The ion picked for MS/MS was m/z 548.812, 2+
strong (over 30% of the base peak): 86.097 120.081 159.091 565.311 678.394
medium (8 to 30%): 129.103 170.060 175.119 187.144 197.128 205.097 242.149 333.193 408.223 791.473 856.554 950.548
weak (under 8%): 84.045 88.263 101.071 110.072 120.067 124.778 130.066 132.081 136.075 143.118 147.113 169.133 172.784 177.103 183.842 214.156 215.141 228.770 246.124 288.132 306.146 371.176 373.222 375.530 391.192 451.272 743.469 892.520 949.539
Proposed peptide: FGTILNYLR (99%)
Modifications: none | Elemental formula: C52H81N13O13 | Explained intensity: 64% | Residues the ladder does not order: Y7-L8
Peaks accounted for:
* 86.10 = immonium L/I
* 120.08 = immonium F
* 678.39 = y5
* 565.31 = y4
* 175.12 = y1
* 205.10 = b2
* 791.47 = y6
* 187.14 = internal TI-CO
* 197.13 = internal TI-H2O
* 949.54 = y8
* 892.52 = y7
* 288.13 = b3-H2O
* 177.10 = a2
* 136.08 = immonium Y
* 306.15 = b3
* 451.27 = y3
* 215.14 = internal TI

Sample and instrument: Taxonomy: Homo sapiens. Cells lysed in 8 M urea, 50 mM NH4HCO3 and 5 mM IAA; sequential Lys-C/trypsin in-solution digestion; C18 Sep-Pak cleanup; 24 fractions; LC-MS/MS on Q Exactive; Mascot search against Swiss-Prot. Sample conditions: run type: fraction series; strain: MHCC97H; material: cells; health: hepatocellular carcinoma; method: Q Exactive, data-dependent LC-MS/MS; fraction: fraction 20. How were the ions fragmented? By HCD.